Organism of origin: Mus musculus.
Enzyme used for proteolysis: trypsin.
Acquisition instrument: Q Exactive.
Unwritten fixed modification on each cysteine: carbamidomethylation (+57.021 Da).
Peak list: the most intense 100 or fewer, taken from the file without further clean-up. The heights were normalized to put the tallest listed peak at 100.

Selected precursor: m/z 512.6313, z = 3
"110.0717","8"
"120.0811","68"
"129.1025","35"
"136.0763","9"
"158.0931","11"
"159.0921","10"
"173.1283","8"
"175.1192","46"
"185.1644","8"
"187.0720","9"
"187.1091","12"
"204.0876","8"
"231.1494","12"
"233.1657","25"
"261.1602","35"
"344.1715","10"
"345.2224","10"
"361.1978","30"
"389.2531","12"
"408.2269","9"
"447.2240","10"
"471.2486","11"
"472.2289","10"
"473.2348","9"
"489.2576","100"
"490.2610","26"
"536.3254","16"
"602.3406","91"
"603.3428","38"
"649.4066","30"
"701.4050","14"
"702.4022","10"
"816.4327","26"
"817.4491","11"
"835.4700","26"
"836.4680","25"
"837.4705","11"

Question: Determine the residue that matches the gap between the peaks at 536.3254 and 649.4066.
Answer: Here the gap is 113.0812, a match for leucine or isoleucine (L/I) with its residue mass of 113.0841.

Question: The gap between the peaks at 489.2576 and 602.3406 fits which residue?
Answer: The spacing comes out at 113.0830. That corresponds to leucine or isoleucine (L/I), residue mass 113.0841.

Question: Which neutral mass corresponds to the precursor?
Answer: That works out to 1534.872 Da: (m/z − 1.00728) × 3.

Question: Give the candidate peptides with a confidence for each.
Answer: KFLFLADVLQWR
Assignment confidence: 99%

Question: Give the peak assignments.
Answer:
y1+ 175.1192
y2+ 361.1978
y3+ 489.2576
y4+ 602.3406
y5+ 701.4050
y6+ 816.4327
b3+ 389.2531
b4+ 536.3254
b5+ 649.4066
b7+ 835.4700
y1-NH3+ 158.0931
y2-NH3+ 344.1715
y3-H2O+ 471.2486
y3-NH3+ 472.2289
b7-H2O+ 817.4491
int(AD) 187.0720
int(FL-CO) 233.1657
int(FL) 261.1602
int(FLF) 408.2269
int(FLAD) 447.2240
imm F 120.0811
imm W 159.0921
y3+ M+1 490.2610
y4+ M+1 603.3428
y5+ M+1 702.4022
b7+ M+1 836.4680
b7+ M+2 837.4705

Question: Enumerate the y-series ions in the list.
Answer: y1, y2, y3, y4, y5 and y6.

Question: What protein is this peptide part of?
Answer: Disco-interacting protein 2 homolog A (Dip2a, Q8BWT5), residues 935 to 946.

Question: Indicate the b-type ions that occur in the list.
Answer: b3, b4, b5 and b7.